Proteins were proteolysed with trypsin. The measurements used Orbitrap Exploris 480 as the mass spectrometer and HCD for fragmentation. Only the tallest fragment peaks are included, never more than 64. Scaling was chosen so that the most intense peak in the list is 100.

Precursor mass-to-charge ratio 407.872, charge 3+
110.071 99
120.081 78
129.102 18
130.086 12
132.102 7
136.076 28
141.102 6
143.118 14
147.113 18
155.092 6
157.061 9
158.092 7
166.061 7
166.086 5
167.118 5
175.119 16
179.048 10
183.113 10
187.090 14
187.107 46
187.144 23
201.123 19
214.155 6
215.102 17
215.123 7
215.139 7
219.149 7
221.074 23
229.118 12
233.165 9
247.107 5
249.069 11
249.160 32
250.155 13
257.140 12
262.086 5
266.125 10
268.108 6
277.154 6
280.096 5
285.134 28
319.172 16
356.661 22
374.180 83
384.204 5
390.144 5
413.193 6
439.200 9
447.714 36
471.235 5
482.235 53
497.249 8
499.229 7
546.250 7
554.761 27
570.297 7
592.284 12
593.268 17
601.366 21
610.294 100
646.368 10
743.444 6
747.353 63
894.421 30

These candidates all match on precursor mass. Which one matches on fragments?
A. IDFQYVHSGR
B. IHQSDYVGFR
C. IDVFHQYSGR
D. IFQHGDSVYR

Option C. The matched b and y ions number 5 for A, 2 for B, 11 for C and 2 for D.

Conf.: near certain, 99%
Explained peaks:
110.071 imm. H
120.081 imm. F
136.076 imm. Y
158.092 y1-NH3
175.119 y1
187.107 int(DV-CO)
201.123 a2
215.102 int(DV)
229.118 b2
257.140 int(FH-CO)
266.125 int(HQ)
285.134 int(FH)
319.172 y3
374.180 y6++
384.204 int(VFH)
413.193 int(FHQ)
439.200 y7-NH3++
447.714 y7++
482.235 y4
497.249 y8++
499.229 int(DVFH)
546.250 y9-NH3++
554.761 y9++
592.284 y5-H2O
593.268 y5-NH3
610.294 y5
747.353 y6
894.421 y7